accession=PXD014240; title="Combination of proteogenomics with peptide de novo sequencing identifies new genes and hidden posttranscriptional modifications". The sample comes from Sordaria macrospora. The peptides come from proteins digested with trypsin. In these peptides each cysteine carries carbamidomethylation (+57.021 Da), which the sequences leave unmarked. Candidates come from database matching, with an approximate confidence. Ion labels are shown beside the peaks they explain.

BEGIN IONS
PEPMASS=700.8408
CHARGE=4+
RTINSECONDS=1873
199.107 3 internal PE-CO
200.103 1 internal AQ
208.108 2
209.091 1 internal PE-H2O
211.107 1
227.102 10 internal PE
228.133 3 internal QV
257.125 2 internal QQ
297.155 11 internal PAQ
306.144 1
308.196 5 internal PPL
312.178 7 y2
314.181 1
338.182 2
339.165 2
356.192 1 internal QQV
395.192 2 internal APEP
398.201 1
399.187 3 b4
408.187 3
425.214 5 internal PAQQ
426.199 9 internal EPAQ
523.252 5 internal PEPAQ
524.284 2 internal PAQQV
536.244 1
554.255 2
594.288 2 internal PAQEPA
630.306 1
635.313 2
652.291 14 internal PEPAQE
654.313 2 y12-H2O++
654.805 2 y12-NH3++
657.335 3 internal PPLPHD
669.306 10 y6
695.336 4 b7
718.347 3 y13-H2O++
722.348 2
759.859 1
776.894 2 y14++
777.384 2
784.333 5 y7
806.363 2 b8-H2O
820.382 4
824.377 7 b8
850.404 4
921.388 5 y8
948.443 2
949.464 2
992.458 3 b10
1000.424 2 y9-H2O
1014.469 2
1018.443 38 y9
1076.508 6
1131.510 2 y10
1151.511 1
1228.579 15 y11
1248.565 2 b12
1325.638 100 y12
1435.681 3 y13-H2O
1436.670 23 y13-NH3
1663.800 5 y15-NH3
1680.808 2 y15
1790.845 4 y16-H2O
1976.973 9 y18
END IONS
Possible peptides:
- TAPEPAQEPAQQVQPPLPHDGNGEHR (confidence 99%)
Molecular formula: C119H182N38O41
Monoisotopic mass: 2799.3325 Da
Bond coverage: 14 of 25
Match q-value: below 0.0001
Taxon: Sordaria macrospora
Precursor neutral mass: 2799.334 Da
Residues the ladder does not order: T1-E4, P5-Q7, P9-A10, V13-Q14, G21-E24, H25-R26